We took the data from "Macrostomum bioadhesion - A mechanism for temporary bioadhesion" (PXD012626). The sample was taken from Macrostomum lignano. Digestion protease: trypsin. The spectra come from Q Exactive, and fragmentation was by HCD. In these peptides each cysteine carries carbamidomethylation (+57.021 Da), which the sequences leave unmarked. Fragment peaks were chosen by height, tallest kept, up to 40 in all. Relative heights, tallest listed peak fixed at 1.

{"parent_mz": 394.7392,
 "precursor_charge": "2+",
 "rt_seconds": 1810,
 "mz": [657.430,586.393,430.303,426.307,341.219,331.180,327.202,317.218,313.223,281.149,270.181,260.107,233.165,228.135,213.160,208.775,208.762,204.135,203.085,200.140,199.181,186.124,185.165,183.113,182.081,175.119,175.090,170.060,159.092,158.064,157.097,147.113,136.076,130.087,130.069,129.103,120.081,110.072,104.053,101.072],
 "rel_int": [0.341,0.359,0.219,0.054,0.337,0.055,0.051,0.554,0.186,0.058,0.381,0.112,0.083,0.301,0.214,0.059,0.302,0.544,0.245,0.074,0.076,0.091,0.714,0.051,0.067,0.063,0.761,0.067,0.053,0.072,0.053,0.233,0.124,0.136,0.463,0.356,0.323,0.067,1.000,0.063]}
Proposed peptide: MAGVIIGK (99%)
Calculated monoisotopic mass: 787.4626 Da; Matched intensity: 74%; Backbone bonds with an ion: 7 of 7; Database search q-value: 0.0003
Annotated peaks: 104.053 [Imm-M]; 175.090 [a2]; 185.165 [internal VI-CO]; 317.218 [y3]; 204.135 [y2]; 270.181 [internal GVI]; 586.393 [y6]; 129.103 [y1-H2O]; 657.430 [y7]; 341.219 [internal AGVI]; 228.135 [internal AGV]; 203.085 [b2]; 147.113 [y1]; 430.303 [y4]; 213.160 [internal VI]; 130.087 [y1-NH3]; 260.107 [b3]; 186.124 [y2-H2O]; 157.097 [internal GV]